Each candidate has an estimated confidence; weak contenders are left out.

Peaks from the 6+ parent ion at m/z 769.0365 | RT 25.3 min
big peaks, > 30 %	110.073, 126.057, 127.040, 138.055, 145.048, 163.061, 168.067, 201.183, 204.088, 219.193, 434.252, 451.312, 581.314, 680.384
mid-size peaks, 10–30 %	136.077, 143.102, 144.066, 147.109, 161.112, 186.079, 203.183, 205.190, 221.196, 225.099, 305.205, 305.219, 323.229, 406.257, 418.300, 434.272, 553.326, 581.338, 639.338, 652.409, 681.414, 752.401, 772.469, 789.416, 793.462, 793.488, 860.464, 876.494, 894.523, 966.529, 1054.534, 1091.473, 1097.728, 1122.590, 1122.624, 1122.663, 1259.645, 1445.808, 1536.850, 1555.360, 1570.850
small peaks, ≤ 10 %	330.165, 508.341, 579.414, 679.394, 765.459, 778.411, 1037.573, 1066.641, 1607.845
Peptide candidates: no confident match
Precursor neutral mass: 4608.175 Da

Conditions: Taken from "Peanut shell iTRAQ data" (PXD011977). Sample organism: Arachis hypogaea. Conditions of this sample: run type: fraction series; material: shell; extract: high-pH reversed-phase peptide fraction; itraq channels: mixed treatment conditions. The proteins were cleaved with trypsin. Data acquired on TripleTOF 5600.